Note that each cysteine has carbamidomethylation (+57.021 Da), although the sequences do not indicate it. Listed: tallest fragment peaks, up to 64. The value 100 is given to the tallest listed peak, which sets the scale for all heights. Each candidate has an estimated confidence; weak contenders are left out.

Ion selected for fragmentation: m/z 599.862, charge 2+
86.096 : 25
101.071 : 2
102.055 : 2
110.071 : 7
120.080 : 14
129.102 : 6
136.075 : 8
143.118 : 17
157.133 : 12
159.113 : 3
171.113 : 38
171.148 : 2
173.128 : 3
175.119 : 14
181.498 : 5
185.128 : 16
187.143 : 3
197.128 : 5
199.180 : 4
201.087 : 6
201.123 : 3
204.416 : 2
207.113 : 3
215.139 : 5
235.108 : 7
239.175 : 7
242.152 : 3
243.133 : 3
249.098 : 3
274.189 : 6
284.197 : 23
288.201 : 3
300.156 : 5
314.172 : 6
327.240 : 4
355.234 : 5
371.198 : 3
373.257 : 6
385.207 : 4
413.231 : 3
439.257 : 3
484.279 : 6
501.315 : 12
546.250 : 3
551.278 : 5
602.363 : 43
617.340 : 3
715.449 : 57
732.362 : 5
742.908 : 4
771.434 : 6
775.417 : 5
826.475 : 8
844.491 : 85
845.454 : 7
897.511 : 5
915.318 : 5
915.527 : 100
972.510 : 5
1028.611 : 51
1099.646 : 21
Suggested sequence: VALAELTQVVR
Reliability: secure
Elemental formula: C53H95N15O16 | Calculated monoisotopic mass: 1197.7081 Da | Intensity explained: 80% | Bonds covered: 10 of 10 | Taxon: Toxoplasma gondii | Observed mass: 1197.709 Da
Peak assignments: imm(L/I) = 86.096; imm(Q) = 101.071; imm(E) = 102.055; a2 = 143.118; AL-CO internal = 157.133; b2 = 171.113; y1 = 175.119; AL internal = 185.128; LT-CO internal = 187.143; LT-H2O internal = 197.128; AE internal = 201.087; LT internal = 215.139; EL internal = 243.133; y2 = 274.189; b3 = 284.197; LAE internal = 314.172; a4 = 327.240; b4 = 355.234; y3 = 373.257; ALAE internal = 385.207; b5 = 484.279; y4 = 501.315; y5 = 602.363; y6 = 715.449; b8 = 826.475; y7 = 844.491; y8-H2O = 897.511; y8 = 915.527; y9 = 1028.611; y10 = 1099.646

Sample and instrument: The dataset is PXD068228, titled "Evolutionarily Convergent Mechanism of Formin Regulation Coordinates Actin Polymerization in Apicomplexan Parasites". The sample was obtained from Toxoplasma gondii ME49. The sample: strain: ME49; extract: in-gel tryptic digest. Enzyme: trypsin. Mass spectrometer: Orbitrap Eclipse.